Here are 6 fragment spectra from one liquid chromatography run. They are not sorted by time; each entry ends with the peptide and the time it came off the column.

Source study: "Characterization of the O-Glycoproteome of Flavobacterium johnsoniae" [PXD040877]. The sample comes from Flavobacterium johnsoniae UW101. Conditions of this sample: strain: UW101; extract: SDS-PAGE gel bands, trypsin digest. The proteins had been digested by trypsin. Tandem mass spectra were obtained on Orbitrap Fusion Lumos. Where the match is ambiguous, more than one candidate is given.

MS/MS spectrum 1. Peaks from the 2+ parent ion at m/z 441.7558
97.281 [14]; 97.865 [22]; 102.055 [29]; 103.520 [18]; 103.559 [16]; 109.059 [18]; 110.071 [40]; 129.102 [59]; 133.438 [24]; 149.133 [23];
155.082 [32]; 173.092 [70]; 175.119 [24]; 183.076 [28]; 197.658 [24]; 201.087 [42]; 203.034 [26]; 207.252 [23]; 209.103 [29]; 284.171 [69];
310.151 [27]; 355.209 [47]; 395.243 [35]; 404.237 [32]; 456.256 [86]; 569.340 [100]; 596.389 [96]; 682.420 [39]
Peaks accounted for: 102.055 -> a1, 110.071 -> immonium H, 129.102 -> y1-H2O, 173.092 -> a2, 183.076 -> b2-H2O, 201.087 -> b2, 209.103 -> internal-AH, 284.171 -> y2, 310.151 -> internal-TAH, 355.209 -> y3, 456.256 -> y4, 569.340 -> y5, 682.420 -> y6
Best match: EAILTAHK - 0.99
RT (min): 20.1

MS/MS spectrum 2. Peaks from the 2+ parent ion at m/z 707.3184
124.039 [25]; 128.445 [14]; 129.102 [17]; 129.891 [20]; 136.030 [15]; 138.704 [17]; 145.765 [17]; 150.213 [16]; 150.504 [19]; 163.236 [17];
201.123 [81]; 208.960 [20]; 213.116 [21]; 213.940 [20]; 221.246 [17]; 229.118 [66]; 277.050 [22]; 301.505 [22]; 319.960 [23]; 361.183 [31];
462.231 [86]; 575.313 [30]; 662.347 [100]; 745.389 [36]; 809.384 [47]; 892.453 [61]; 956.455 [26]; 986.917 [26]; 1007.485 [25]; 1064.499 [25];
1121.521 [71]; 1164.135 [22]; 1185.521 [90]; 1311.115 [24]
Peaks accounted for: 201.123 -> a2, 229.118 -> b2, 361.183 -> y3, 462.231 -> y4, 575.313 -> y5, 662.347 -> y6, 745.389 -> y7-CH4SO, 809.384 -> y7, 892.453 -> y8-CH4SO, 956.455 -> y8, 1007.485 -> y9-CH4SO, 1064.499 -> y10-CH4SO, 1121.521 -> y11-CH4SO, 1185.521 -> y11
Best match: VEGGDFM(ox)SITGER - 0.99
RT (min): 31.0

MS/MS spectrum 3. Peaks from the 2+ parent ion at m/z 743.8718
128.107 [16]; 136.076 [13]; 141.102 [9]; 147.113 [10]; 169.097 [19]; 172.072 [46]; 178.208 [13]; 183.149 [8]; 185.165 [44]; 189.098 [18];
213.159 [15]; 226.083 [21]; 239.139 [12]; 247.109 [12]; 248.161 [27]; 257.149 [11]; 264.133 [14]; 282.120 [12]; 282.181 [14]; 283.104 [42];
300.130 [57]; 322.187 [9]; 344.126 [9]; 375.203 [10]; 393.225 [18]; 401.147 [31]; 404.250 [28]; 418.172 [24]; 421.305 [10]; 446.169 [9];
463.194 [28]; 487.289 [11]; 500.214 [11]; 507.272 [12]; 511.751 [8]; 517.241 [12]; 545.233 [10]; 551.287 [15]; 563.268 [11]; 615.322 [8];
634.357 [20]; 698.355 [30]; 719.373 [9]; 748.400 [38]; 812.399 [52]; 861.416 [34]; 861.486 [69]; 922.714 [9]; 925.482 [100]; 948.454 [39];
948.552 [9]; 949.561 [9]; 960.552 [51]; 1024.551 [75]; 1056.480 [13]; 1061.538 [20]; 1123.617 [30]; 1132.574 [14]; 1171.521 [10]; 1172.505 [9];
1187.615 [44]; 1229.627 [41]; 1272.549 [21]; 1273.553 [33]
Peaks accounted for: 136.076 -> immonium Y, 147.113 -> y1, 172.072 -> b2, 185.165 -> internal-VL-CO, 213.159 -> internal-VL, 248.161 -> y2, 282.120 -> b3-H2O, 283.104 -> b3-NH3, 300.130 -> b3, 375.203 -> internal-LNF, 404.250 -> y4, 446.169 -> b4-NH3, 463.194 -> b4, 487.289 -> y5-CH4SO, 545.233 -> b5-NH3, 551.287 -> y5, 634.357 -> y6-CH4SO, 698.355 -> y6, 748.400 -> y7-CH4SO, 812.399 -> y7, 861.486 -> y8-CH4SO, 925.482 -> y8, 960.552 -> y9-CH4SO, 1024.551 -> y9, 1123.617 -> y10-CH4SO, 1187.615 -> y10
Best match: GNQYVLNFM(ox)GVTK - 0.99
RT (min): 39.4

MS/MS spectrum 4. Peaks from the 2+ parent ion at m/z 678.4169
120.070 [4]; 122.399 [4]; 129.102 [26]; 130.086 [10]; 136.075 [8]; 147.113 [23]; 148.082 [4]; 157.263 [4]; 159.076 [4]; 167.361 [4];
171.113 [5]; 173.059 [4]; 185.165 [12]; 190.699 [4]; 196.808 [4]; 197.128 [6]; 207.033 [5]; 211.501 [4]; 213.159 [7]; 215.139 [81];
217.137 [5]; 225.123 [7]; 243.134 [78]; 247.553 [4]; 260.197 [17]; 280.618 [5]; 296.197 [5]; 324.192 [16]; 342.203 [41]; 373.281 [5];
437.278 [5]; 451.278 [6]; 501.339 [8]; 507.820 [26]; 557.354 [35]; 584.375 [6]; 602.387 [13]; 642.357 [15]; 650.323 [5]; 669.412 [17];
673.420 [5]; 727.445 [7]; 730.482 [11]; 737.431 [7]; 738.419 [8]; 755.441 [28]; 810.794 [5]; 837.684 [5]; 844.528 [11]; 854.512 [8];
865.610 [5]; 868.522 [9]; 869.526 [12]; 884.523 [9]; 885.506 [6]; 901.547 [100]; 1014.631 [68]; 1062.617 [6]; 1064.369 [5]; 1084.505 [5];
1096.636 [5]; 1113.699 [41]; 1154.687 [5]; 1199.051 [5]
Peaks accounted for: 129.102 -> y1-H2O, 130.086 -> y1-NH3, 147.113 -> y1, 171.113 -> internal-IG, 185.165 -> internal-IV-CO, 213.159 -> internal-IV, 215.139 -> a2, 225.123 -> b2-H2O, 243.134 -> b2, 260.197 -> y2, 324.192 -> b3-H2O, 342.203 -> b3, 373.281 -> y3, 437.278 -> b4-H2O, 451.278 -> y8^2, 501.339 -> y4, 507.820 -> y9^2, 557.354 -> y10^2, 584.375 -> y5-H2O, 602.387 -> y5, 669.412 -> prec-H2O^2, 730.482 -> y6, 844.528 -> y7, 884.523 -> y8-NH3, 901.547 -> y8, 1014.631 -> y9, 1096.636 -> b10, 1113.699 -> y10
Best match: EIVIGNKTQLLK - 0.99
RT (min): 28.3

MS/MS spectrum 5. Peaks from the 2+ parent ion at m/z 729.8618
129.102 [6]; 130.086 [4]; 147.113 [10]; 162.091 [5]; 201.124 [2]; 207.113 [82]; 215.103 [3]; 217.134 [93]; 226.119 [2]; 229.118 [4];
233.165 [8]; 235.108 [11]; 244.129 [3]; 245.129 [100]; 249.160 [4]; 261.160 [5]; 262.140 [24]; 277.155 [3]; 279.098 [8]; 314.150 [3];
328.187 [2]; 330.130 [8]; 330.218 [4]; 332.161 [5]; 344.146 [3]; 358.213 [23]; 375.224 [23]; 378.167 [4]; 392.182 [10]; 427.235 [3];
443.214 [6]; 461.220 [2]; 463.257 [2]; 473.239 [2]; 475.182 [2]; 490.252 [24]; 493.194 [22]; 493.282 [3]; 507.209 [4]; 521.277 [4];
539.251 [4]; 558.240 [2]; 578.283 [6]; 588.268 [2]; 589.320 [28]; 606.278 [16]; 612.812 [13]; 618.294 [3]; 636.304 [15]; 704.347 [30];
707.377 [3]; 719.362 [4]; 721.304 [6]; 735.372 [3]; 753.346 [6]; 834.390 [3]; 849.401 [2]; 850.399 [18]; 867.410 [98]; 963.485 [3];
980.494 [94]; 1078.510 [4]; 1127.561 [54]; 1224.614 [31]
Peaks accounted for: 129.102 -> y1-H2O, 130.086 -> y1-NH3, 147.113 -> y1, 201.124 -> internal-DI-CO, 207.113 -> a2, 215.103 -> internal-DV, 217.134 -> internal-FP-CO, 229.118 -> internal-DI, 233.165 -> internal-FI-CO, 235.108 -> b2, 244.129 -> y2-H2O, 245.129 -> internal-FP, 249.160 -> internal-IY-CO, 261.160 -> internal-FI, 262.140 -> y2, 277.155 -> internal-IY, 279.098 -> internal-YD, 314.150 -> b3-H2O, 328.187 -> internal-VDI, 330.130 -> internal-DVD, 332.161 -> b3, 344.146 -> internal-DID, 358.213 -> internal-PFI, 375.224 -> y3, 378.167 -> internal-YDV, 392.182 -> internal-IYD, 443.214 -> internal-DVDI, 461.220 -> b4-H2O, 490.252 -> y4, 493.194 -> internal-YDVD, 521.277 -> internal-PFIY, 539.251 -> internal-FIYD, 589.320 -> y5, 612.812 -> y10^2, 636.304 -> internal-PFIYD, 704.347 -> y6, 735.372 -> internal-PFIYDV, 849.401 -> y7-H2O, 867.410 -> y7, 980.494 -> y8, 1127.561 -> y9, 1224.614 -> y10
Best match: SFPFIYDVDIDK - 0.99
RT (min): 44.2

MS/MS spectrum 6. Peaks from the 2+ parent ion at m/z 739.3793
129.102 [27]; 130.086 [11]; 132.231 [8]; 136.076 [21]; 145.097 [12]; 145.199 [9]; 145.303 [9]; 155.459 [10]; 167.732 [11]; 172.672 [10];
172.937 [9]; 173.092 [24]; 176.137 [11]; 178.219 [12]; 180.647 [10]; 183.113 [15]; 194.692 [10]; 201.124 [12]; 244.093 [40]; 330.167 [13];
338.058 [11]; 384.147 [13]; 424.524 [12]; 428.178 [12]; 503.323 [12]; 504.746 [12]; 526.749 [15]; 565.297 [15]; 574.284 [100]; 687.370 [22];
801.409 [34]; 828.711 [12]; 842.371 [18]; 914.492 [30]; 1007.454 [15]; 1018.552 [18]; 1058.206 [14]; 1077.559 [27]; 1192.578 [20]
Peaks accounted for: 129.102 -> y1-H2O, 130.086 -> y1-NH3, 136.076 -> immonium Y, 145.097 -> a2, 173.092 -> b2, 244.093 -> internal-NE, 330.167 -> internal-TLD, 428.178 -> internal-PSNE, 574.284 -> y5, 687.370 -> y6, 801.409 -> y7, 914.492 -> y8, 1077.559 -> y9, 1192.578 -> y10
Best match: ATLDYLNLPSNEK - 0.99
RT (min): 35.5